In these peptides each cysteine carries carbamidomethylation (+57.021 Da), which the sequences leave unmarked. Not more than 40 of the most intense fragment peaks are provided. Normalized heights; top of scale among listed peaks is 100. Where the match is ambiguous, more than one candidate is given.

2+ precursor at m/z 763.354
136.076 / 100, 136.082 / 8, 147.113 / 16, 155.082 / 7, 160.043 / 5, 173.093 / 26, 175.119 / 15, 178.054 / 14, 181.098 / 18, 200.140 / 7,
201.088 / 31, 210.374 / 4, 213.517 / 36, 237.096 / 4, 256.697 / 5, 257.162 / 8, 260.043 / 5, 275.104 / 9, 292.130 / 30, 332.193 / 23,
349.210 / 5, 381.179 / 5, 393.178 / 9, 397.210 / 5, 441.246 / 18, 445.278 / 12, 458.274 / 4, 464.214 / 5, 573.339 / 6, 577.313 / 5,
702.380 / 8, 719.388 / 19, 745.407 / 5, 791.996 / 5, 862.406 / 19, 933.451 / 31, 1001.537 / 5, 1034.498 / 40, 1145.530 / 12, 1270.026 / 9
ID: AEYQTACEQLGQK
Probability: 0.99
Mods: only the fixed ones; Intensity explained: 63%; Backbone bonds with an ion: 9 of 12; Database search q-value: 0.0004; Stretches of unproven order: A1-E2, Y3-Q4, G11-Q12
Ions assigned:
- 136.076: imm. Y
- 1034.498: y9
- 201.088: b2
- 933.451: y8
- 292.130: internal YQ
- 173.093: a2
- 332.193: y3
- 862.406: y7
- 147.113: y1
- 445.278: y4
- 1145.530: y10-NH3
- 393.178: internal YQT
- 702.380: y6
- 257.162: y2-H2O
- 573.339: y5
- 464.214: internal YQTA

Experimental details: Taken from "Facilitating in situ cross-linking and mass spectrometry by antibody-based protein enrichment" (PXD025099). Taxonomy: Homo sapiens. The study tests whether antibody-based enrichment after in situ cross-linking of living cells raises the number of cross-links identified on a target protein and its interactors. Here cell lysates were immunoprecipitated with an antibody against the CCT chaperonin, after no cross-linking, formaldehyde cross-linking or DSS cross-linking. Sample conditions: treatment: no cross-linker; extract: anti-CCT antibody immunoprecipitation. Protein cleavage by trypsin. Acquired on Q Exactive HF with HCD.